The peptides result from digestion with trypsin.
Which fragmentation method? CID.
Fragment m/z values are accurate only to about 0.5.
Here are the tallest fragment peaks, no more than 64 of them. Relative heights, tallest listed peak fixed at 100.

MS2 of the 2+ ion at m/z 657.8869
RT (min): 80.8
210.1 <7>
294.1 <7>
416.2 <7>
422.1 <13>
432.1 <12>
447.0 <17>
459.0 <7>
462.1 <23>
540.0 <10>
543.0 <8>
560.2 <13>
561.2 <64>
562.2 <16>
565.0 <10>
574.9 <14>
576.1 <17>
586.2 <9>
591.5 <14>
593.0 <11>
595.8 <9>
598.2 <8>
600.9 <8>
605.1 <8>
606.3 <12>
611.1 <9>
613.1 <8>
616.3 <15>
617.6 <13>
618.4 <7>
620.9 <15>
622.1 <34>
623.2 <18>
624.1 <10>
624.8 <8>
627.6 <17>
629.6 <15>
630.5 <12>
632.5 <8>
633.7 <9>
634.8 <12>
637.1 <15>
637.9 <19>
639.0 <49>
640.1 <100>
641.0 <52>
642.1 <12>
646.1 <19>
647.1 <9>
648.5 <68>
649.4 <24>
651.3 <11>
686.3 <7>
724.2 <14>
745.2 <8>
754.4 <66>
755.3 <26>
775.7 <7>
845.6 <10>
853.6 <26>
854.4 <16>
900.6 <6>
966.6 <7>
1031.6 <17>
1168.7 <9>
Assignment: LVAPPLYVLTTQ, probability 99%
PTMs: none
Elemental formula: C63H103N13O17
Calculated mass: 1313.7595 Da
Precursor mass error: -0.2 ppm
Explained intensity: 32%
Observed mass: 1313.759 Da
Residues the ladder does not order: L1-A3, P4-L6
Matched peaks:
m/z 462.1: y4
m/z 561.2: y5
m/z 724.2: y6
m/z 1031.6: y9
m/z 591.5: b6
m/z 754.4: b7
m/z 853.6: b8
m/z 966.6: b9
m/z 1168.7: b11
m/z 648.5: p-H2O++
m/z 562.2: y5 isotope
m/z 755.3: b7 isotope
m/z 854.4: b8 isotope